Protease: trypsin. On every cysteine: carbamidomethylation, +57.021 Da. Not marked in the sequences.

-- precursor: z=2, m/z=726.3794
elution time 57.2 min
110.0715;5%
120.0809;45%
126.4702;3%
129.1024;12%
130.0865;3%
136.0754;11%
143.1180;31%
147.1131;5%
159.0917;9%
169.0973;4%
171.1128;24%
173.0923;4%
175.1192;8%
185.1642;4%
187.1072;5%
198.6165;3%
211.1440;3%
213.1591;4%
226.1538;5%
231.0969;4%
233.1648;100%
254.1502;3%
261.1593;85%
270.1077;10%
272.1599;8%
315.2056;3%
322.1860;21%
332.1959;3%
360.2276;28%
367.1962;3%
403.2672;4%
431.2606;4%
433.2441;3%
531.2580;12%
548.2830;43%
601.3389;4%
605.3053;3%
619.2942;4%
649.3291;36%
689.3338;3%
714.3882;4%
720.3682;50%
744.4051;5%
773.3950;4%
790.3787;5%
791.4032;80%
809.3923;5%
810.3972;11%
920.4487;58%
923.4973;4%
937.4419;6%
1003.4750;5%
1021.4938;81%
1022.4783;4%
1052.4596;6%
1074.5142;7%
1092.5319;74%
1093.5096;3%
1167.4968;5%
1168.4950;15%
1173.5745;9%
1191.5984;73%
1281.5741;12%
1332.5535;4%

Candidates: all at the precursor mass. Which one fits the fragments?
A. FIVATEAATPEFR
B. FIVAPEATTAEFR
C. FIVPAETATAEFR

Pick A, FIVATEAATPEFR.

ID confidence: very high, 99%
Peak identities:
175.12 → y1
322.19 → y2
548.28 → y4
649.33 → y5
720.37 → y6
791.40 → y7
920.45 → y8
1021.49 → y9
1092.53 → y10
1191.60 → y11
261.16 → b2
360.23 → b3
431.26 → b4
531.26 → y4-NH3
773.40 → y7-H2O
1003.48 → y9-H2O
1074.51 → y10-H2O
714.39 → b7-H2O
233.16 → a2
403.27 → a4
143.12 → int(VA-CO)
171.11 → int(VA)
173.09 → int(AT)
185.16 → int(IV-CO)
213.16 → int(IV)
231.10 → int(TE)
254.15 → int(VAT-H2O)
272.16 → int(VAT)
120.08 → immonium F